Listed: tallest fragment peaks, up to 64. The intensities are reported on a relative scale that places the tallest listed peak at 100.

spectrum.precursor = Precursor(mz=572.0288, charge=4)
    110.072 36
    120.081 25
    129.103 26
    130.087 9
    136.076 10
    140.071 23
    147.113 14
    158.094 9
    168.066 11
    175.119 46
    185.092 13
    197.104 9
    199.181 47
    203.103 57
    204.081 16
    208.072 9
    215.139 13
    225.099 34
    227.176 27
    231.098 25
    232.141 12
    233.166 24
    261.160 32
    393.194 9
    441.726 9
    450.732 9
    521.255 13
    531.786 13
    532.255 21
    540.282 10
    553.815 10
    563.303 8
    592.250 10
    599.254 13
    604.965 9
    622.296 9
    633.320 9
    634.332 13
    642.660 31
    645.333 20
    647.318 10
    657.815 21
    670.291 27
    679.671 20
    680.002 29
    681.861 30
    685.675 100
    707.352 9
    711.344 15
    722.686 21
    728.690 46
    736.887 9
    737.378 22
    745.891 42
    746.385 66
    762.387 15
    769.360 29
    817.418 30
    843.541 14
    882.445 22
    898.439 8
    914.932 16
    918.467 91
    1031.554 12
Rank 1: TEELNREVAGH(cam)TEQLQMSR [70%] / other [30%]
Peak labels: Imm-H = 110.072, y1-NH3 = 158.094, y1 = 175.119, a2 = 203.103, b2 = 231.098, y3 = 393.194, y4 = 521.255, y15³⁺ = 604.965, y10²⁺ = 622.296, y5 = 634.332, y16³⁺ = 642.660, b11²⁺ = 647.318, y11²⁺ = 657.815, y17³⁺ = 685.675, y12²⁺ = 707.352, y18³⁺ = 728.690, y6 = 762.387, y15-NH3²⁺ = 898.439

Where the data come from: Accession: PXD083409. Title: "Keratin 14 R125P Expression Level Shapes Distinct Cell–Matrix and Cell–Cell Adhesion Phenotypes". The sample was prepared from Homo sapiens. Conditions of this sample: material: integrin adhesion complexes from keratinocytes; time: 72 h culture; extract: DTBP-crosslinked integrin adhesion complex isolation, in-gel trypsin digestion. Cleavage enzyme: trypsin. MS used: Q Exactive HF.